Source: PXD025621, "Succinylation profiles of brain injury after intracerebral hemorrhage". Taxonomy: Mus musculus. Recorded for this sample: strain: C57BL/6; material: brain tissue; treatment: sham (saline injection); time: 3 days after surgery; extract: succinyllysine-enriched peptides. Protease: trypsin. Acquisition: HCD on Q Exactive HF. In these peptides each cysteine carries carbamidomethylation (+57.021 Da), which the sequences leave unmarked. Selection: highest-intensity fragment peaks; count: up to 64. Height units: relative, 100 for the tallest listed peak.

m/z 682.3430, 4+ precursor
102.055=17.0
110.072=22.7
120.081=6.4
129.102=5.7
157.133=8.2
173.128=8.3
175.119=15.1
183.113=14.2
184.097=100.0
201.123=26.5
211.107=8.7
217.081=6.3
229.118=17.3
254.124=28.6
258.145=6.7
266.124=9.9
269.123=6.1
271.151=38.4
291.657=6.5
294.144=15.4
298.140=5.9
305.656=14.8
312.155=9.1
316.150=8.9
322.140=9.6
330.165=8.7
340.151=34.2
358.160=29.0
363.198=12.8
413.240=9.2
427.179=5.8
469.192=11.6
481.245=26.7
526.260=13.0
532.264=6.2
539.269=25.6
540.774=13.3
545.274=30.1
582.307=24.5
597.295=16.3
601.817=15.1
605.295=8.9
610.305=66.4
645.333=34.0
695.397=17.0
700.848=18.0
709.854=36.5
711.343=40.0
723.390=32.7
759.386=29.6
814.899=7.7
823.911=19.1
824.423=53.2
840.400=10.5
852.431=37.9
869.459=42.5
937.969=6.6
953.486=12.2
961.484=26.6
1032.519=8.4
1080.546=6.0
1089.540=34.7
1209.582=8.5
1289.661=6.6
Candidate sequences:
1. NRPGNALEK[Succinyl]EVESIGAHLNAYSTR	firm
Formula: C115H184N36O41; Backbone bonds with an ion: 19 of 23; Protein match: Cytochrome b-c1 complex subunit 1, mitochondrial (Uqcrc1, Q9CZ13); Position in protein: 103-126; Protein's organism: Mus musculus
Labelled peaks: 102.055 immonium E, 110.072 immonium H, 173.128 internal SI-28, 175.119 y1, 183.113 internal SI-18, 201.123 internal SI, 211.107 internal EV-18, 217.081 internal ES, 229.118 internal EV, 254.124 b2-17, 258.145 internal SIG, 266.124 internal GAH, 269.123 internal PGN, 271.151 b2, 298.140 internal VES-18, 305.656 b6^2+, 312.155 internal ESI-18, 316.150 internal VES, 322.140 internal AYS, 330.165 internal ESI, 340.151 internal EK[Succinyl]-18, 358.160 internal EK[Succinyl], 363.198 y3, 481.245 y8^2+, 526.260 y4, 532.264 b9-17^2+, 539.269 b5, 540.774 b9^2+, 545.274 y10^2+, 582.307 a6, 597.295 y5, 601.817 y11^2+, 605.295 b10^2+, 610.305 b6, 645.333 y12^2+, 695.397 a7, 700.848 y13-18^2+, 709.854 y13^2+, 711.343 y6, 723.390 b7, 759.386 y14^2+, 814.899 y15-18^2+, 823.911 y15^2+, 824.423 y7, 852.431 b8, 937.969 y16^2+, 961.484 y8, 1032.519 y9, 1080.546 b9, 1089.540 y10, 1209.582 b10, 1289.661 y12